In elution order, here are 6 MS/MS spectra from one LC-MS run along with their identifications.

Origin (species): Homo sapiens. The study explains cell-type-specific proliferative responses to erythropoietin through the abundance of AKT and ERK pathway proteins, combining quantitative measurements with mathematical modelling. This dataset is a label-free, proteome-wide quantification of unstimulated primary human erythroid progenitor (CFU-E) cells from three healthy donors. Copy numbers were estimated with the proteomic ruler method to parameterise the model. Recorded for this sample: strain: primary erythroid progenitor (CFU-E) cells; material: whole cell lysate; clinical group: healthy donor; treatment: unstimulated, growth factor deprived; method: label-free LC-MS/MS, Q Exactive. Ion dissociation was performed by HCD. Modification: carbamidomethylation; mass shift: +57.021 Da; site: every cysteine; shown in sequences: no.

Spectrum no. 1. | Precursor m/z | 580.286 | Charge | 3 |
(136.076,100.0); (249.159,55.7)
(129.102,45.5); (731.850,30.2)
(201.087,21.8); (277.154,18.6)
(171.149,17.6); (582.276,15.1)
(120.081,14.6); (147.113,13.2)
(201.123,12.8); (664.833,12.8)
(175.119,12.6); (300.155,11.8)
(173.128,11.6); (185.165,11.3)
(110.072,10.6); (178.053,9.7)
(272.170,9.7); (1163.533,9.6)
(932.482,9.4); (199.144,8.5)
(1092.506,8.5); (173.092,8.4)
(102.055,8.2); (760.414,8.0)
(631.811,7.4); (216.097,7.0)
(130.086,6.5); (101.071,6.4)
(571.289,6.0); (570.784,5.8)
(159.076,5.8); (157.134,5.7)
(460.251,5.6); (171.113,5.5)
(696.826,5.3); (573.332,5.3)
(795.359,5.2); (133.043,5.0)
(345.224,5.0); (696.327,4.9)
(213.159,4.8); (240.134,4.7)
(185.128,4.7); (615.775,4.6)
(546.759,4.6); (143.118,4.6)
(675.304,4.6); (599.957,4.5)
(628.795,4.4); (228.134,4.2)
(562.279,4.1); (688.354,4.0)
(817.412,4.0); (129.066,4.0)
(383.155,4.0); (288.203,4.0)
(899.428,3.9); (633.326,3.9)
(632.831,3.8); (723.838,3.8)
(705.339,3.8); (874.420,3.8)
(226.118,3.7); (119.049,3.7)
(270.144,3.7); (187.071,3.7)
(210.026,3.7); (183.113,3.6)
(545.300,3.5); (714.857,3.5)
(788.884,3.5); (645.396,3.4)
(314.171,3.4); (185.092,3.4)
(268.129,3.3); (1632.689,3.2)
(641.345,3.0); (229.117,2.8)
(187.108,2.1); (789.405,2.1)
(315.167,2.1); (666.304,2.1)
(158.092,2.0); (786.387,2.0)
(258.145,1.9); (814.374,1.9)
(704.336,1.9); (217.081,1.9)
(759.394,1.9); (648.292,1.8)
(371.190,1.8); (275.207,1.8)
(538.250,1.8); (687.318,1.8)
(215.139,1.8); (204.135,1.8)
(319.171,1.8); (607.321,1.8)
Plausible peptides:
1) YLAEVACGDDRKQTI [very high]
Peak assignments: Imm-Y at 136.08 | a2 at 249.16 | y13^2 at 731.85 | b2 at 277.15 | y10^2 at 582.28 | int(AEV) at 300.16 | y10 at 1163.53 | y8 at 932.48 | y9 at 1092.51 | Imm-E at 102.06 | y11^2 at 631.81 | Imm-Q at 101.07 | y12^2 M+1 at 696.83 | b14-H2O^2 at 795.36 | Imm-C(cam) at 133.04 | y12^2 at 696.33 | y9^2 at 546.76 | y5 at 645.40 | int(LAE) at 314.17 | int(AEVA) at 371.19 | y9-NH3^2 at 538.25 | y12-H2O^2 at 687.32 | y2-H2O at 215.14

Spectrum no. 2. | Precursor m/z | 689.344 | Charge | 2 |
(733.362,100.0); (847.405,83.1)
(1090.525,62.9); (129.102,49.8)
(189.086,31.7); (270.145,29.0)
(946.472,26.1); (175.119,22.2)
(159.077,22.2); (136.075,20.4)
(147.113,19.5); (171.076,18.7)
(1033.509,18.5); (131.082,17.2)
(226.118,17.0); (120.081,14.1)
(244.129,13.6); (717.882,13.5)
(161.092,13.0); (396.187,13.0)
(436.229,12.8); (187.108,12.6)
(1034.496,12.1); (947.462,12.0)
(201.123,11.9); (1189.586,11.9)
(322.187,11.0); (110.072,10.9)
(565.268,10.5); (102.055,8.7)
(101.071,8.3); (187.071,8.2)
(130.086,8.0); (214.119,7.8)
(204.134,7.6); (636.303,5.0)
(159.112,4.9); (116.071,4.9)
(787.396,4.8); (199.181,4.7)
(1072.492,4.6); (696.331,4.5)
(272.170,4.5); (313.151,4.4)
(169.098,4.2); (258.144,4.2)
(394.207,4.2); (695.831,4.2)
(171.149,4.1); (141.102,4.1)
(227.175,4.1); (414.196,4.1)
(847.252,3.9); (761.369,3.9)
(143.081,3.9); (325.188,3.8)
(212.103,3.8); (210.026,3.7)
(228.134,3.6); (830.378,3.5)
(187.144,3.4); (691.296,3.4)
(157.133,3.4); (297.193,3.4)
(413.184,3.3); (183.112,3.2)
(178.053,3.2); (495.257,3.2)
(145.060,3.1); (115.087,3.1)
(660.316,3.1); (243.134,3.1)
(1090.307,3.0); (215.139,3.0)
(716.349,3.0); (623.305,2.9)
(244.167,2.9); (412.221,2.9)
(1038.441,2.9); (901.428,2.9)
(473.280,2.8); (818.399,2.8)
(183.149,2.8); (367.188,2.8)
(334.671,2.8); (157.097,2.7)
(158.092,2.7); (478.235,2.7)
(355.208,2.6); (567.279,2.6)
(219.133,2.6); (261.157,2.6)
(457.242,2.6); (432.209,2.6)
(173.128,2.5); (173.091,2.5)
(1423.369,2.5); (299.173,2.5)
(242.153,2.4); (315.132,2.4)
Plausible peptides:
1) TSVGSVNPAENFR [very high]
Peak assignments: y6 at 733.36 | y7 at 847.41 | y10 at 1090.53 | int(VG-CO) at 129.10 | b2 at 189.09 | b3-H2O at 270.15 | y8 at 946.47 | y1 at 175.12 | b2-H2O at 171.08 | y9 at 1033.51 | int(SVG-H2O) at 226.12 | Imm-F at 120.08 | int(SVG) at 244.13 | a2 at 161.09 | y3 at 436.23 | int(SV) at 187.11 | y11 at 1189.59 | y2 at 322.19 | y4 at 565.27 | Imm-E at 102.06 | int(VN) at 214.12 | y5 at 636.30 | int(SV-CO) at 159.11 | int(PA) at 169.10 | int(PA-CO) at 141.10 | b5-H2O at 414.20 | int(NP) at 212.10 | y7-NH3 at 830.38 | int(GS) at 145.06 | y6^2 at 367.19 | int(VG) at 157.10 | y1-NH3 at 158.09 | b5 at 432.21 | int(AEN) at 315.13

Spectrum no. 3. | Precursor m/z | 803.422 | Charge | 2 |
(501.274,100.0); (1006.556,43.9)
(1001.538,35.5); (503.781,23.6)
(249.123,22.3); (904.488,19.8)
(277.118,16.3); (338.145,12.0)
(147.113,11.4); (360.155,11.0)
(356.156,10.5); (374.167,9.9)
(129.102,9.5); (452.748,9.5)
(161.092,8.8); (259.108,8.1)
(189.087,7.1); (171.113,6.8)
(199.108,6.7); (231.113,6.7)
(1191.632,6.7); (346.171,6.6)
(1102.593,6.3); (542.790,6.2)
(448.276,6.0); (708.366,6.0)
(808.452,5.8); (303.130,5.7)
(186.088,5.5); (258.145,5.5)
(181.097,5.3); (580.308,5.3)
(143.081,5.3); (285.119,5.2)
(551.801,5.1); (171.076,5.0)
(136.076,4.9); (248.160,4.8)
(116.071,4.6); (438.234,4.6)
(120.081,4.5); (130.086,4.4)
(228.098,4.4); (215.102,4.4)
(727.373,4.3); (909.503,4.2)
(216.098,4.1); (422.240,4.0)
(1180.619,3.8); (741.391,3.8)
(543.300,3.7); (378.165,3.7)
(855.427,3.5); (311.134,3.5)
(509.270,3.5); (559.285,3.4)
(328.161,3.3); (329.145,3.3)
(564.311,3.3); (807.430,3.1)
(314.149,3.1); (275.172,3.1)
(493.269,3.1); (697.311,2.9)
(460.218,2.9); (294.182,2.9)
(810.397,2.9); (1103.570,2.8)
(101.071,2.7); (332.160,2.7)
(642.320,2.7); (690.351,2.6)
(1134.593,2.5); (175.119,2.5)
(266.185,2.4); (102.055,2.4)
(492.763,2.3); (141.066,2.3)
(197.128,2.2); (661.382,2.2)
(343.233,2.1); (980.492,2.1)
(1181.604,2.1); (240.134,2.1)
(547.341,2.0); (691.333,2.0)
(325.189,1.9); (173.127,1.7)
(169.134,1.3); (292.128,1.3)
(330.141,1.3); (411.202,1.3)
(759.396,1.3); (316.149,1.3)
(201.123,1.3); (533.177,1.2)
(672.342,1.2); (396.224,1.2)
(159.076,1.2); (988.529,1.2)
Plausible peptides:
1) [+42.0106]-GKEFTPPVQAAYQK [high]
2) GK[+42.0106]EFTPPVQAAYQK [very low]
The doubt is over which residue is modified.
Peak assignments (first sequence): y9^2 at 501.27 | y9 at 1001.54 | y8 at 904.49 | y1 at 147.11 | int(EFT-H2O) at 360.16 | y1-H2O at 129.10 | y8^2 at 452.75 | y10 at 1102.59 | y10-H2O^2 at 542.79 | y6 at 708.37 | y2-NH3 at 258.15 | y5 at 580.31 | y10^2 at 551.80 | Imm-Y at 136.08 | y3 at 438.23 | Imm-F at 120.08 | y1-NH3 at 130.09 | int(PPVQ) at 422.24 | int(EFT) at 378.17 | y4 at 509.27 | int(PPVQAA) at 564.31 | y7 at 807.43 | y2 at 275.17 | int(PPV) at 294.18 | Imm-Q at 101.07 | Imm-E at 102.06 | y9-NH3^2 at 492.76 | y6-NH3 at 691.33 | int(PVQ) at 325.19 | int(PVQA) at 396.22

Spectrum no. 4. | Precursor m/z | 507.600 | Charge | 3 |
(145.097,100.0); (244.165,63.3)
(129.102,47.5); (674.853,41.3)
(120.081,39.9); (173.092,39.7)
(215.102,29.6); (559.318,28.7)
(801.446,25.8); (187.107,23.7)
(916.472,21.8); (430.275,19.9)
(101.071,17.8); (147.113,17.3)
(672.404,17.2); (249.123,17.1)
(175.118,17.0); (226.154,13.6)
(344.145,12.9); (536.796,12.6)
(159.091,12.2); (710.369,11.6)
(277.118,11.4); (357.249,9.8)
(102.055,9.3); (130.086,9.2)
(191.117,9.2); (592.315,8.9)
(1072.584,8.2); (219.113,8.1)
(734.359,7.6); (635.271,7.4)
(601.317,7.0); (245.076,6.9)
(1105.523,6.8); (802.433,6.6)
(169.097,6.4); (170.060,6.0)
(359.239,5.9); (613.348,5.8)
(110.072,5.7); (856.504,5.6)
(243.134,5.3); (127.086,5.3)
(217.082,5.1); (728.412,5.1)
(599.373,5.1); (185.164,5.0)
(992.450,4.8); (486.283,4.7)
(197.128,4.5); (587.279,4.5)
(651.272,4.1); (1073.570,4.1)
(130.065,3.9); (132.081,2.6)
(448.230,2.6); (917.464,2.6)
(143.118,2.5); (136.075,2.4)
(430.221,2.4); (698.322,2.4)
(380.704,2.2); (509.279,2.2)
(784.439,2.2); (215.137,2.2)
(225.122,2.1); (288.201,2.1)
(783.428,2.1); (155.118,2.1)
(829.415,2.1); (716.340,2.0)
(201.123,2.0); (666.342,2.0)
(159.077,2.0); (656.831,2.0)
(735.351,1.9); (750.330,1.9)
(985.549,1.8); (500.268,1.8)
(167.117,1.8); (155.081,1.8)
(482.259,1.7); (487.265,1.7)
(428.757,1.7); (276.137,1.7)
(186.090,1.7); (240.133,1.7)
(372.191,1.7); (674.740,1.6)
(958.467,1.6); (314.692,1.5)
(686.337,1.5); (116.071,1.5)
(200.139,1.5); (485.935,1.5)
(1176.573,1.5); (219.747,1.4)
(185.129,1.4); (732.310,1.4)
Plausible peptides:
1) TAFESEKEIELPK [very high]
Peak assignments: a2 at 145.10 | y2 at 244.17 | y1-H2O at 129.10 | y11^2 at 674.85 | Imm-F at 120.08 | b2 at 173.09 | y1 at 147.11 | int(FE-CO) at 249.12 | y2-H2O at 226.15 | y9^2 at 536.80 | y12^2 at 710.37 | int(FE) at 277.12 | y3 at 357.25 | Imm-E at 102.06 | y1-NH3 at 130.09 | int(AF-CO) at 191.12 | y10-H2O^2 at 592.32 | y9 at 1072.58 | int(AF) at 219.11 | y10^2 at 601.32 | y7 at 856.50 | int(EI) at 243.13 | int(ES) at 217.08 | y6 at 728.41 | y5 at 599.37 | y4 at 486.28 | int(EI-CO) at 215.14 | int(EI-H2O) at 225.12 | y11-NH3^2 at 666.34 | y8 at 985.55 | int(EKEI) at 500.27 | b2-H2O at 155.08 | y7^2 at 428.76

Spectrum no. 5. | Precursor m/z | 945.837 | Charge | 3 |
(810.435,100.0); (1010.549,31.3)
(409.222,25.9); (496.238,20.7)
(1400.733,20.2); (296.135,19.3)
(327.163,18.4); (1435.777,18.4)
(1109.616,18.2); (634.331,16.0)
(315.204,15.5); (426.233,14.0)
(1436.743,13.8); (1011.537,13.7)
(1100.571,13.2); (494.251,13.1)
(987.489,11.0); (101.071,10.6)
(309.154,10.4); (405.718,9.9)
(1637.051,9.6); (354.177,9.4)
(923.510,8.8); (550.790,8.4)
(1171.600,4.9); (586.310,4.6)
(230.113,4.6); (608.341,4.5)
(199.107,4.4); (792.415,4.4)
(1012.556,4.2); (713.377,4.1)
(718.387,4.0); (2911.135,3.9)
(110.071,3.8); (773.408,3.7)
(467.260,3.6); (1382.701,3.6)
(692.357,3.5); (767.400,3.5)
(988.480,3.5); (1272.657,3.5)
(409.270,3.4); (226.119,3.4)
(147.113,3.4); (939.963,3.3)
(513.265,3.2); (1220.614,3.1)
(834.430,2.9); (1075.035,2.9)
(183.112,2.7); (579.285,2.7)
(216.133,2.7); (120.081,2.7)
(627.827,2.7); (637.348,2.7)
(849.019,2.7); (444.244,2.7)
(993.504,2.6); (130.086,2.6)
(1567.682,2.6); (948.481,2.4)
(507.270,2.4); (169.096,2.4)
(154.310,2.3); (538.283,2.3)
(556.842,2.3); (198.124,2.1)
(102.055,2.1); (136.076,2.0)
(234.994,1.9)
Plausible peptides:
1) SAHLPQPAGQIATQPTQVSLPPTAEPAK [very high]
Peak assignments: y8 at 810.44 | y10 at 1010.55 | b4 at 409.22 | int(PPTAE) at 496.24 | b14 at 1400.73 | b3 at 296.14 | int(TQP) at 327.16 | y14 at 1435.78 | y11 at 1109.62 | b6 at 634.33 | y3 at 315.20 | y4-H2O at 426.23 | b11 at 1100.57 | b10^2 at 494.25 | b10 at 987.49 | Imm-Q at 101.07 | b6-NH3^2 at 309.15 | y8^2 at 405.72 | int(QPAG) at 354.18 | y9 at 923.51 | b11^2 at 550.79 | b12 at 1171.60 | b12^2 at 586.31 | int(TQ) at 230.11 | int(PT) at 199.11 | y8-H2O at 792.42 | y7 at 713.38 | y14^2 at 718.39 | Imm-H at 110.07 | y15-H2O^2 at 773.41 | int(PAGQI) at 467.26 | b14-H2O at 1382.70 | b14-NH3^2 at 692.36 | b13 at 1272.66 | int(PQ) at 226.12 | y1 at 147.11 | int(PTQVS) at 513.27 | int(PQPAGQ) at 579.29 | b13-H2O^2 at 627.83 | y4 at 444.24 | y1-NH3 at 130.09 | b19-NH3^2 at 948.48 | int(PA) at 169.10 | int(PQ-CO) at 198.12 | Imm-E at 102.06

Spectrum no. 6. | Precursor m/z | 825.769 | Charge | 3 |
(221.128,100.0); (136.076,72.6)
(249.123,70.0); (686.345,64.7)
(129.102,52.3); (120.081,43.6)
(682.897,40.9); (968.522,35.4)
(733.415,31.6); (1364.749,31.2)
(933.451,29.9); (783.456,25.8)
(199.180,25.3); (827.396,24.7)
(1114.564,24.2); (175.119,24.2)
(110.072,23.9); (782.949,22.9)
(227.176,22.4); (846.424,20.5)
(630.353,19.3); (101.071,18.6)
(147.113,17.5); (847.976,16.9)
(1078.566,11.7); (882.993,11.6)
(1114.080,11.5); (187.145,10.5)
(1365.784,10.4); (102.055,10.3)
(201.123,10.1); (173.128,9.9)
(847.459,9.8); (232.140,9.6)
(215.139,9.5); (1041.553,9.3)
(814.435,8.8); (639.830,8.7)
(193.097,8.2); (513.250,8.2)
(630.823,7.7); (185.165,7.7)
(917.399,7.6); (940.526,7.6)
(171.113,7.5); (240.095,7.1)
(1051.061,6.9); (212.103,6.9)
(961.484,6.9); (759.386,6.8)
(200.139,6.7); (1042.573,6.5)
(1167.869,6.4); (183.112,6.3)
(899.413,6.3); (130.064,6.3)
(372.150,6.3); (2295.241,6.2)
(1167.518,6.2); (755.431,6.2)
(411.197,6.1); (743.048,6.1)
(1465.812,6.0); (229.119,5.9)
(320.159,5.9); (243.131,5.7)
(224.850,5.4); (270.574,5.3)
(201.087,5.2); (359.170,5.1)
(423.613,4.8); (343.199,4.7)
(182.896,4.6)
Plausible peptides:
1) TFAGYGNAEVTPLLNLKPVEEGR [very high]
Peak assignments: a2 at 221.13 | Imm-Y at 136.08 | b2 at 249.12 | y6 at 686.35 | Imm-F at 120.08 | y12^2 at 682.90 | y18^2 at 968.52 | y13^2 at 733.42 | y14^2 M+1 at 783.46 | int(LL-CO) at 199.18 | y1 at 175.12 | y14^2 at 782.95 | int(LL) at 227.18 | y20^2 at 1078.57 | y16^2 at 882.99 | y21^2 at 1114.08 | Imm-E at 102.06 | int(VT) at 201.12 | int(VT-CO) at 173.13 | y2 at 232.14 | y9 at 1041.55 | y7 at 814.44 | int(VT-H2O) at 183.11 | int(GNAE) at 372.15 | y13 at 1465.81 | int(EV) at 229.12 | b3 at 320.16 | int(AE) at 201.09 | b4-H2O at 359.17